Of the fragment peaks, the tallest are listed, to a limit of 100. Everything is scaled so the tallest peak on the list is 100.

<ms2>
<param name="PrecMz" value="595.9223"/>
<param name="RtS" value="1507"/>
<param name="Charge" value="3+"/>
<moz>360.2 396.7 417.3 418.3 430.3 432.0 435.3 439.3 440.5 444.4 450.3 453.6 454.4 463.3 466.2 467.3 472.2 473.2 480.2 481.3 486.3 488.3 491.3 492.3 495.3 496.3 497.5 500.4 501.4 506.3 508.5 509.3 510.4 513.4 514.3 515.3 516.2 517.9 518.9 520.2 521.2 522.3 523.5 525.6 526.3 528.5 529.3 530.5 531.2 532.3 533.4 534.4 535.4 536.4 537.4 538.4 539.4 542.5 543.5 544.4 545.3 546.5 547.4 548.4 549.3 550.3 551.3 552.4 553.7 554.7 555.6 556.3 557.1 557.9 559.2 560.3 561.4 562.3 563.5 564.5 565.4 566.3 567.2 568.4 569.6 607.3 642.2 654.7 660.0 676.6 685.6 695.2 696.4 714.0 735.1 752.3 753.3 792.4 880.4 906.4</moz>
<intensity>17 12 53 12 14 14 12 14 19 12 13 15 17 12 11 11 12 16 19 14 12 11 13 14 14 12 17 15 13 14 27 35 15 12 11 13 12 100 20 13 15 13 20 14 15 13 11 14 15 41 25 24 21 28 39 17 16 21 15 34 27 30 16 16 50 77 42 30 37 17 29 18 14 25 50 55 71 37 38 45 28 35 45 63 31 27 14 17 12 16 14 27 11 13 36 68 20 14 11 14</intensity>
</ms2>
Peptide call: RDYGDQGNQGDYGGQR [98%]
Modifications: none
Chemical formula: C71H104N26O29
Precursor mass error: -0.7 ppm
Intensity explained: 20%
Cleavages seen: 10 of 15
Residues whose order the peaks leave open: R1-Y3, D11-Y12, G14-R16
Peak assignments: [(360.2, "y3"), (417.3, "y4"), (695.2, "y6"), (752.3, "y7"), (880.4, "y8"), (526.3, "y10^2"), (435.3, "b3"), (492.3, "b4"), (607.3, "b5"), (792.4, "b7"), (906.4, "b8"), (517.9, "b9^2"), (546.5, "b10^2"), (685.6, "b12^2"), (714.0, "b13^2"), (418.3, "y4 M+1"), (696.4, "y6 M+1"), (753.3, "y7 M+1")]

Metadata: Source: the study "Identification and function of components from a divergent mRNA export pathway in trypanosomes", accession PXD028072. Organism: Trypanosoma cruzi Dm28c. Recorded for this sample: strain: Dm28c; treatment: pull-down bait TcSub2. Digestion of the proteins employed trypsin. The peptides were measured on LTQ Orbitrap XL ETD. Fragments were measured at unit resolution, so match them within 0.5 m/z.